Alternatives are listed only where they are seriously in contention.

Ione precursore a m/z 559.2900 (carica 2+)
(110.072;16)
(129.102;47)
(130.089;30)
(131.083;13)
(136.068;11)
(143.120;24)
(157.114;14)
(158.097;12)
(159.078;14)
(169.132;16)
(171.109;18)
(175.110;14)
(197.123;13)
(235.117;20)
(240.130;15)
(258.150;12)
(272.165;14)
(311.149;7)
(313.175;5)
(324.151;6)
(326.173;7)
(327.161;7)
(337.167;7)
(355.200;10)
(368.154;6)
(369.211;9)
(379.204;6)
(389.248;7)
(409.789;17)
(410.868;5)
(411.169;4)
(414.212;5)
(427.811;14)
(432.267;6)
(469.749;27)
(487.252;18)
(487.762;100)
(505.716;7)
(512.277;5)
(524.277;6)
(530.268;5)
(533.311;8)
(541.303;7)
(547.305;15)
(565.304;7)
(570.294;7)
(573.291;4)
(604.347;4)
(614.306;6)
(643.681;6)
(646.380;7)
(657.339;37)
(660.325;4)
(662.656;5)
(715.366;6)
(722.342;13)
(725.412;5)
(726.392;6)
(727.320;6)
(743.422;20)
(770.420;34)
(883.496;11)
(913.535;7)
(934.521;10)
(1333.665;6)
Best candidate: TGTDPVGTLEK 0.90
Modifications: none
Monoisotopic mass: 1116.5663 Da
Share of listed intensity explained: 20%
Bond coverage: 4 of 10
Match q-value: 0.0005
Protein: Small ribosomal subunit protein uS7 (rpsG, Q8NT20)
Organism: Corynebacterium glutamicum
Fragment assignments: y1-H2O (129.102), y1-NH3 (130.089), a2 (131.083), b2 (159.078), y2-H2O (258.150), y5 (547.305), y6 (646.380), y7-H2O (725.412), y7-NH3 (726.392), y7 (743.422)

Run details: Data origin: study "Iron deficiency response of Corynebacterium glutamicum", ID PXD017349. The analysed material came from Corynebacterium glutamicum ATCC 13032. The sample: strain: ATCC 13032; genotype: wild type; material: cells; medium: glucose minimal medium; time: late exponential phase; treatment: regular iron; dose: 36 µM iron. Proteolysis: trypsin. Instrument for these spectra: TripleTOF 6600.